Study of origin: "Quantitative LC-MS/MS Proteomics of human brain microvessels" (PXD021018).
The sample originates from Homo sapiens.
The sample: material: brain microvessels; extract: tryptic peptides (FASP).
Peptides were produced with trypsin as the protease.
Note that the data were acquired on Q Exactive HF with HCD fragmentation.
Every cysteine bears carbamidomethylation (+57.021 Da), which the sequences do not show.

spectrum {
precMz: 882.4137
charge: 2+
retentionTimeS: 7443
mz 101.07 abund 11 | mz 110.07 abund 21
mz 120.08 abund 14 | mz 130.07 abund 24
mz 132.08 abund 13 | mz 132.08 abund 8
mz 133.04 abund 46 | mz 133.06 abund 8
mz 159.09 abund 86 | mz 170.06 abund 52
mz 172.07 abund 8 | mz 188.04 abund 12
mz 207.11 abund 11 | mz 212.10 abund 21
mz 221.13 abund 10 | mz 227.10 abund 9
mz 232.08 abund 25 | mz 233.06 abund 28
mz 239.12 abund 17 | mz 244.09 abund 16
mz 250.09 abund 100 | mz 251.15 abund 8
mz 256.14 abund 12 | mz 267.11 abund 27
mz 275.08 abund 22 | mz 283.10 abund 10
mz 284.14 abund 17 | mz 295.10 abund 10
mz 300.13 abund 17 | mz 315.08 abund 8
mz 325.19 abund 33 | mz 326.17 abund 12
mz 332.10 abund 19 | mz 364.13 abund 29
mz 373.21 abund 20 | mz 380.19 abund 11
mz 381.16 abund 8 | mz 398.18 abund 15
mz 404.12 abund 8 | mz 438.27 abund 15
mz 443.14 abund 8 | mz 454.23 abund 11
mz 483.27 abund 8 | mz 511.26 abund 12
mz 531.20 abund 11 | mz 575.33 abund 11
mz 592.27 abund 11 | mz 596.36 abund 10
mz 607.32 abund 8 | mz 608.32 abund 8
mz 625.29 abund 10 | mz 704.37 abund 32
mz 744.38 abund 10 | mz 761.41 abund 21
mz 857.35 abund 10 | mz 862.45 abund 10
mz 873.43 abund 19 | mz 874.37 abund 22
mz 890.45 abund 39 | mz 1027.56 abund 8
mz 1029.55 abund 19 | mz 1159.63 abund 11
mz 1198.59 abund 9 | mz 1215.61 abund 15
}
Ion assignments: 101.07: imm(Q); 110.07: imm(H); 133.04: imm(C(cam)); 159.09: imm(W); 172.07: internal GN; 212.10: internal PN; 227.10: internal EP; 232.08: y2-H2O; 244.09: internal DQ; 250.09: y2; 251.15: internal IH; 256.14: a2; 267.11: internal HE; 275.08: internal NC; 284.14: b2; 300.13: internal QGN; 325.19: internal PNL; 326.17: internal PLD; 332.10: internal GNC; 364.13: y3; 380.19: internal IHE; 381.16: b3-NH3; 398.18: b3; 404.12: y4-NH3; 438.27: internal PNLI; 454.23: internal PLDQ; 483.27: a4; 511.26: b4; 575.33: internal PNLIH; 607.32: b5-NH3; 608.32: b10^2+; 625.29: internal PLDQGN; 704.37: internal PNLIHE; 744.38: b6-NH3; 761.41: b6; 857.35: y8-NH3; 862.45: a7; 873.43: b7-NH3; 874.37: y8; 890.45: b7; 1198.59: b10-NH3; 1215.61: b10
Peptide candidates:
#1 WPNLIHEPLDQGNCA (near certain)
Modifications: only the fixed ones
Error: +1.8 ppm
Matched intensity: 72%
Cleavages seen: 8 of 14
Source protein: Tubulointerstitial nephritis antigen-like (TINAGL1, Q9GZM7)
Residues: 213-227
Measured neutral mass: 1762.813 Da
Peptide ends: one end was not made by the enzyme